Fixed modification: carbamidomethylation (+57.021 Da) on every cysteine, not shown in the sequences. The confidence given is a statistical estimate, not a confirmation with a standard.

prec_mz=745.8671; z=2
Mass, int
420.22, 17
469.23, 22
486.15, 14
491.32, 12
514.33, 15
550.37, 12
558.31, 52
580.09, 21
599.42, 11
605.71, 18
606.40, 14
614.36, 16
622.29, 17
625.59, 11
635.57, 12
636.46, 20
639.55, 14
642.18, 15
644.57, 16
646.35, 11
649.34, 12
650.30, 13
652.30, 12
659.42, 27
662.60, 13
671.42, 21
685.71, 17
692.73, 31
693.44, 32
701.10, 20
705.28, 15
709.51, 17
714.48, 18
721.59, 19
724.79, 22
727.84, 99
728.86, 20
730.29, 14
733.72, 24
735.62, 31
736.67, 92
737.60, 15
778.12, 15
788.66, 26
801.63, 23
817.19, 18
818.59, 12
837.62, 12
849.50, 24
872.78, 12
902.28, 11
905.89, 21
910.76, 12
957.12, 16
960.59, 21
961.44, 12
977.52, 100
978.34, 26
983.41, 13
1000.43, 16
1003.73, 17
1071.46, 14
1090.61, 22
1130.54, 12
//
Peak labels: 420.22 y4 | 491.32 y5 | 622.29 y6 | 735.62 y7 | 849.50 y8 | 977.52 y10 | 1090.61 y11 | 514.33 b5 | 1000.43 b10 | 1071.46 b11 | 983.41 b10-NH3 | 736.67 precursor-H2O 2+ | 978.34 y10 13C
Candidates, best first: {"EAEAIGANIMASASR": 0.99}
Molecular formula: C60H103N19O23S
Monoisotopic mass: 1489.7195 Da
Precursor mass error: +0.1 ppm
Cleavages seen: 7 of 14
Protein: Alpha-MPP (KP509_14G086800, A0A8T2TBP3)
Position in protein: 145-159
Taxon: Ceratopteris richardii

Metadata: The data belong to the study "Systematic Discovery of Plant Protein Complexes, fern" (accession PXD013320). Sample species: Ceratopteris richardii. Recorded for this sample: run type: fraction series; material: frond extract; extract: native extract, size exclusion chromatography. The peptides come from proteins digested with trypsin. Acquisition instrument: Orbitrap Fusion. Expect fragment mass errors of up to 0.5 m/z.